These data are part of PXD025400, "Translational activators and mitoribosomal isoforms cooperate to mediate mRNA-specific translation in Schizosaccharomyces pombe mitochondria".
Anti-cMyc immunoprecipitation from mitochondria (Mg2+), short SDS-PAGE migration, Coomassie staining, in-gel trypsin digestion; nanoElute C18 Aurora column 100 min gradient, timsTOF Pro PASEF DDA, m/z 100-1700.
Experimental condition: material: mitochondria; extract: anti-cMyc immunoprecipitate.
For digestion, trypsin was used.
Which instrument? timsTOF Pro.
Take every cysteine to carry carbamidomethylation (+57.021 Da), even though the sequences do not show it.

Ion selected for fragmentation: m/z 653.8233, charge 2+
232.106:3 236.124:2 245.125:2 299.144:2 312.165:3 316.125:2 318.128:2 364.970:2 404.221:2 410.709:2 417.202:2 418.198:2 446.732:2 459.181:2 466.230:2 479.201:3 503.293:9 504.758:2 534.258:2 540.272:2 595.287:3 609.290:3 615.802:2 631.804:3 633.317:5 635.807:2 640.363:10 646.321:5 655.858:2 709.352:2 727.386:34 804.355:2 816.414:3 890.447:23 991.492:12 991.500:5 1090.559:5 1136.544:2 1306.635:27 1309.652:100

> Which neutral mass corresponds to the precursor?
1305.632 Da; that is (m/z − 1.00728) times 2.

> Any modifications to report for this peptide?
No, none to report.

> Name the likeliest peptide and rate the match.
SEVTYSHVQTR (99%)

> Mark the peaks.
- 312.17: y5-NH3(2+)
- 404.22: y3
- 417.20: b4
- 503.29: y4
- 640.36: y5
- 727.39: y6
- 804.36: b7
- 890.45: y7
- 991.49: y8
- 1090.56: y9
- 1306.64: precursor

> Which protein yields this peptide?
Uncharacterized protein C19F5.03 (SPBC19F5.03, O60162), residues 236 to 246.

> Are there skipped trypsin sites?
It has none.